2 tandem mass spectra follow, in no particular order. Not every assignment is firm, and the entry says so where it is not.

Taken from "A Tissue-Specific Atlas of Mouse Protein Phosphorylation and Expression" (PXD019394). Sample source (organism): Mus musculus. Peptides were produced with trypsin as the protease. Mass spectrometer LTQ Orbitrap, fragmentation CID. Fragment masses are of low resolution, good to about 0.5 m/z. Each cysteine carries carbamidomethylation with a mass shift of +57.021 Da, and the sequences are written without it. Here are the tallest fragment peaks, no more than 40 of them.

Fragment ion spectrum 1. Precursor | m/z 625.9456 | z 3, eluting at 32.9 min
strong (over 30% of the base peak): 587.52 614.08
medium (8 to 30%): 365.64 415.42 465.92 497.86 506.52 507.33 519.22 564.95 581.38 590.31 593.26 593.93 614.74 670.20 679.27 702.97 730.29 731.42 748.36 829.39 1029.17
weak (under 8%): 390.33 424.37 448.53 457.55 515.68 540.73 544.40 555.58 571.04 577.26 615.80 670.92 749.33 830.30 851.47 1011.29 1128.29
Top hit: KASS[Phospho]PS[Phospho]PLTVGTAESQR - 65%; KAS[Phospho]SPS[Phospho]PLTVGTAESQR - 20%; KAS[Phospho]S[Phospho]PSPLTVGTAESQR - 10%
Positional isomers that this scan does not fully resolve.
Fragment assignments (top candidate):
390.33 y3 +SQR
519.22 y4 +E
590.31 y5 +A
748.36 y7 +GT
424.37 y8^2 +V
1029.17 b9
1128.29 b10 +V
564.95 b10^2
679.27 b13^2 +GTA
851.47 b16^2 +ESQ
730.29 y7-H2O
614.08 y12-H3PO4^2
702.97 y13-H2O^2
1011.29 b9-H2O
544.40 b11-H3PO4^2
670.20 b13-H2O^2
731.42 y7-H2O isotope
749.33 y7 isotope

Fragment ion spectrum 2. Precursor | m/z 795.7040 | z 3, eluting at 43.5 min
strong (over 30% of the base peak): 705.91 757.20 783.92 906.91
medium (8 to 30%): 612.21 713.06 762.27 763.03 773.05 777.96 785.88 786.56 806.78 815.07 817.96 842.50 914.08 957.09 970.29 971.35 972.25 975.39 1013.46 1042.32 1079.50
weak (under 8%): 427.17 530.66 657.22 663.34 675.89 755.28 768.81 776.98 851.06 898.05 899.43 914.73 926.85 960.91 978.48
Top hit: QVDTEEAGMVTAATASNVKAS[Phospho]PK - 70%; QVDTEEAGMVTAATAS[Phospho]NVKASPK - 10%; none of these - 20%
Positional isomers that this scan does not fully resolve.
Fragment assignments (top candidate):
663.34 y13^2
713.06 y14^2 +V
806.78 y16^2 +GM
842.50 y17^2 +A
906.91 y18^2 +E
971.35 y19^2 +E
1079.50 y21^2 +DT
898.05 y18-H2O^2
427.17 b4-NH3
755.28 b7-H2O
1042.32 b10-H2O
773.05 b16-H2O^2 or b7